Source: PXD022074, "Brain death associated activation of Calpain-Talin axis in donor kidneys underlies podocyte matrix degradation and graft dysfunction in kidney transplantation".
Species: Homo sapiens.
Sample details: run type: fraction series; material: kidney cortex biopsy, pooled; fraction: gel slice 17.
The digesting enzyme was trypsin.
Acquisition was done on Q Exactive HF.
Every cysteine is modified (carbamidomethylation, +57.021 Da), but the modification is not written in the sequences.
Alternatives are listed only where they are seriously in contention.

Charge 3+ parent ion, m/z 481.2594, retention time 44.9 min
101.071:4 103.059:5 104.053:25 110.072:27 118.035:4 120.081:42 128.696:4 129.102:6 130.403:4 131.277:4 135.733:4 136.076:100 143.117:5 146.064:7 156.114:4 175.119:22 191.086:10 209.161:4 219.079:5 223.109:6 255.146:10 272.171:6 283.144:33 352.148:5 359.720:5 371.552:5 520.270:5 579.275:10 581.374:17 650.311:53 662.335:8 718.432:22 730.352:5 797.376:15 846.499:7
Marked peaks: y1+ = 175.12, y2+ = 272.17, y5+ = 581.37, y6+ = 718.43, y6++ = 359.72, y7+ = 846.50, b2+ = 219.08, y2-NH3+ = 255.15, a2+ = 191.09, internal-SYT = 352.15, immonium Q = 101.07, immonium M = 104.05, immonium H = 110.07, immonium Y = 136.08
Sequences that fit:
#1 MSYTLQHVPIPR | 0.99
Formula: C65H104N18O17S
Theoretical neutral mass: 1440.7548 Da
Intensity explained: 53%
Bond coverage: 6 of 11
From protein: Glycine N-acyltransferase (GLYAT, Q6IB77)
Taxon: Homo sapiens
Neutral mass: 1440.756 Da
Residues whose order the peaks leave open: M1-S2, Y3-L5, V8-I10